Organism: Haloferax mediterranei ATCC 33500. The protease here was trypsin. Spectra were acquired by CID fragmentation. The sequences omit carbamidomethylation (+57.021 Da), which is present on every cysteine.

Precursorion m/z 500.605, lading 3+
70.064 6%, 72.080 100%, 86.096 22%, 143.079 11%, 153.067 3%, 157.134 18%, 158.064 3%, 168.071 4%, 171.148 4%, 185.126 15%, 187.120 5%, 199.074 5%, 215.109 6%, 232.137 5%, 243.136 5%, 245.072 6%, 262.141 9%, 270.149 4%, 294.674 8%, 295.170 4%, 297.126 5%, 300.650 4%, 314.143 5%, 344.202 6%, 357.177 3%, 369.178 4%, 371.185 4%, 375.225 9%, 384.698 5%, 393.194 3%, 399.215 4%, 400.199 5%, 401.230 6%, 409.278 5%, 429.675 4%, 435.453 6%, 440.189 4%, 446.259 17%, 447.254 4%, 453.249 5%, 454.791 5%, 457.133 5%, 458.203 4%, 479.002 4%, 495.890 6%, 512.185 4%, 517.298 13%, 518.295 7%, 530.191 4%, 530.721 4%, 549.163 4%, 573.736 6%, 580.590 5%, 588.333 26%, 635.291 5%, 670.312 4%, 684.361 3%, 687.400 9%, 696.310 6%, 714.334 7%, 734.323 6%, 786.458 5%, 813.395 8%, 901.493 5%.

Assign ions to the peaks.
* 72.080 = imm(V)
* 86.096 = imm(L/I)
* 157.134 = a2
* 185.126 = b2
* 262.141 = y2
* 294.674 = y6 2+
* 344.202 = y7 2+
* 375.225 = y3
* 446.259 = y4
* 517.298 = y5
* 588.333 = y6
* 687.400 = y7
* 696.310 = b7-H2O
* 714.334 = b7
* 786.458 = y8
* 813.395 = b8
* 901.493 = y9

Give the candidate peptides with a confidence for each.
AIEDAVDVVAAAIDK
Match confidence: very strong, 99%

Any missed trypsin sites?
No missed sites.

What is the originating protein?
Thermosome subunit (E6P09_06720, A0A4P8P7U9), residues 384 to 398 (other genes whose proteins hold it: 1).